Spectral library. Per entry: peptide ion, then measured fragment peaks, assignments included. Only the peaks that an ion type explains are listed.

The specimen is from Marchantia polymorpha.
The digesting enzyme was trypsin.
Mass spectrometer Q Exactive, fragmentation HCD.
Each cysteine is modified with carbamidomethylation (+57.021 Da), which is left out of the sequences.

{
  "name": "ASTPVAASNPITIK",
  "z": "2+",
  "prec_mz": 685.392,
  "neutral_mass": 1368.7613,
  "msms": {"129.103": [44, "y1-18"], "147.113": [22, "y1"], "242.114": [30, "b3-18"], "260.198": [13, "y2"], "268.167": [26, "int. PVA"], "280.166": [23, "int. TPV-18"], "298.178": [9, "int. TPV"], "339.205": [12, "int. PVAA"], "361.246": [18, "y3"], "555.831": [54, "y11(2+)"], "571.386": [23, "y5"], "597.350": [41, "y12-18(2+)"], "772.461": [31, "y7"], "843.503": [43, "y8"], "914.531": [100, "y9"], "1013.589": [17, "y10"], "1110.651": [39, "y11"]}
}
Estimated confidence: high

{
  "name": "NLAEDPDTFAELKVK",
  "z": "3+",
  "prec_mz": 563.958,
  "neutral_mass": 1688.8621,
  "msms": {"102.056": [10, "imm E"], "120.081": [100, "imm F"], "129.102": [37, "y1-18"], "130.086": [9, "y1-17"], "147.113": [26, "y1"], "200.139": [100, "a2"], "228.134": [29, "b2"], "246.183": [9, "y2"], "299.171": [19, "b3"], "316.113": [12, "int. AED"], "320.158": [10, "int. TFA"], "417.756": [8, "y7(2+)"], "574.324": [34, "y10(2+)"], "631.832": [18, "y11(2+)"], "687.434": [17, "y6"], "731.870": [10, "y13(2+)"], "834.502": [14, "y7"], "935.555": [11, "y8"], "1147.624": [15, "y10"]}
}
Estimated confidence: high

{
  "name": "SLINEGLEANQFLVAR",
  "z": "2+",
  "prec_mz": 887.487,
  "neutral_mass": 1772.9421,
  "msms": {"101.072": [49, "imm Q"], "120.081": [56, "imm F"], "173.129": [67, "a2"], "175.120": [49, "y1"], "183.113": [91, "b2-18"], "201.125": [100, "b2"], "246.158": [45, "y2"], "345.227": [33, "y3"], "410.241": [33, "b4-18"], "847.472": [33, "y7"], "918.518": [83, "y8"], "927.492": [43, "b9"], "1047.566": [72, "y9"], "1217.666": [71, "y11"]}
}
Estimated confidence: high

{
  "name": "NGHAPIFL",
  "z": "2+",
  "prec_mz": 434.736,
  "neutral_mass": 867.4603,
  "msms": {"110.072": [8, "imm H"], "120.081": [100, "imm F"], "132.102": [26, "y1"], "183.150": [2, "int. PI-28"], "209.104": [5, "int. HA"], "211.146": [2, "int. PI"], "279.171": [14, "y2"], "291.121": [6, "b3-18"], "309.130": [15, "b3"], "352.174": [4, "a4"], "363.143": [3, "b4-17"], "380.167": [23, "b4"], "460.193": [3, "b5-17"], "477.222": [8, "b5"], "562.309": [6, "a6"], "590.307": [20, "b6"], "737.370": [5, "b7"]}
}
Estimated confidence: very high